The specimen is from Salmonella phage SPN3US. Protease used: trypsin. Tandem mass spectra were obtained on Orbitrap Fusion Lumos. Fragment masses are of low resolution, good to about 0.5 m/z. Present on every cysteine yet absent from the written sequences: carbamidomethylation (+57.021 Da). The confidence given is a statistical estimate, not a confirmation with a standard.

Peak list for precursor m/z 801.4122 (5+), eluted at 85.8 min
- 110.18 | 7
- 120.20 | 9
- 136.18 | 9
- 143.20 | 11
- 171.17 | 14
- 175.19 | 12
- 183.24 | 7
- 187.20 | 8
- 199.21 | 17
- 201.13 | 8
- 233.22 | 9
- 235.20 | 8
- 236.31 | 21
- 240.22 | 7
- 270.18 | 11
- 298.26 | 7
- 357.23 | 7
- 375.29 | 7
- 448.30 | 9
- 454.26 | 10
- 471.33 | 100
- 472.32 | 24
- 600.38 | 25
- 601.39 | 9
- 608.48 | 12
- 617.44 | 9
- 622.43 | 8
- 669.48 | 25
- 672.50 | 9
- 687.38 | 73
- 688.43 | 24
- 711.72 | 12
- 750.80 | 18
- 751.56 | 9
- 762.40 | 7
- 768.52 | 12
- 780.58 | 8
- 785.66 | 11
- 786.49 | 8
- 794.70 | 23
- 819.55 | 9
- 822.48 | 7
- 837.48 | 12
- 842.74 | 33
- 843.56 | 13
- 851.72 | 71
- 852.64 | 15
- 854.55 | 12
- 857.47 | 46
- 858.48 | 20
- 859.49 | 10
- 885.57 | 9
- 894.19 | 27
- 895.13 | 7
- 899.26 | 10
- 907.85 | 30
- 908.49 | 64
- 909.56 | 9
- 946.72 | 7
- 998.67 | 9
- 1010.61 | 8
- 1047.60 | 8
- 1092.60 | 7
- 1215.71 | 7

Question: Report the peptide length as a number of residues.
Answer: Peptide length = 36 residues.

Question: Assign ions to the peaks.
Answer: {"imm(H)": 110.18, "imm(F)": 120.20, "imm(Y)": 136.18, "y1": 175.19, "a2": 233.22, "y4++": 236.31, "b3": 375.29, "y4-NH3": 454.26, "y4": 471.33, "y5": 600.38, "y5 13C": 601.39, "b5": 617.44, "b11++ or y6-H2O": 669.48, "y6": 687.38, "y6 13C": 688.43, "y14++": 711.72, "b13++": 794.70, "b14++": 851.72, "y8": 857.47, "y8 13C": 858.48, "y18++": 946.72, "b18-H2O++": 1047.60, "b9-NH3": 1092.60}

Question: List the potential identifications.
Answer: LFNNKPEEHLDYSNIPTVVFSHPPIGTVGLSEPQAR
Confidence in the match: 0.99

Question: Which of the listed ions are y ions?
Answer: y1, y4, y5, y6, y8, y14 and y18.